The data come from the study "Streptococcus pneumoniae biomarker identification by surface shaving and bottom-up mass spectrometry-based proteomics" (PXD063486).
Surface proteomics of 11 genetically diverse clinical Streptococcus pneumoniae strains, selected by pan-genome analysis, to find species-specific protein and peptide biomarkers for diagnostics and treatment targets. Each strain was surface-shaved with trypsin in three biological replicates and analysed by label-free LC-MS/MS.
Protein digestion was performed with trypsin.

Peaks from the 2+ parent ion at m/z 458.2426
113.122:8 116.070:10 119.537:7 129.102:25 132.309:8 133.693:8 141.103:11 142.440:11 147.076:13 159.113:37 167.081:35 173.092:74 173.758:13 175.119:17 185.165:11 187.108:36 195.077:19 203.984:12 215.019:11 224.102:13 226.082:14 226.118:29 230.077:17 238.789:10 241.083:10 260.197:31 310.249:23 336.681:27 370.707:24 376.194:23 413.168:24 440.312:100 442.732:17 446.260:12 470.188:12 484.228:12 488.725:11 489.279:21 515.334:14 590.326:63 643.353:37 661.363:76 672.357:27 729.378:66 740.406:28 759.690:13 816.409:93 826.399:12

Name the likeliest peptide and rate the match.
1. VSGPEADIK, 99%

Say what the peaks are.
129.102: y1-H2O
159.113: a2
187.108: b2
226.118: b3-H2O
260.197: y2
336.681: y6 2+
413.168: internal-PEAD
446.260: y4
672.357: y6
729.378: y7
816.409: y8

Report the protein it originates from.
Large ribosomal subunit protein uL2 (rplB, Q97SV2), residues 117 to 125.

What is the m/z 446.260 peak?
m/z 446.260 is assigned as y4, that is, the last 4 residues (ADIK), charge 1+.

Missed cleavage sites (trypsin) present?
There are none.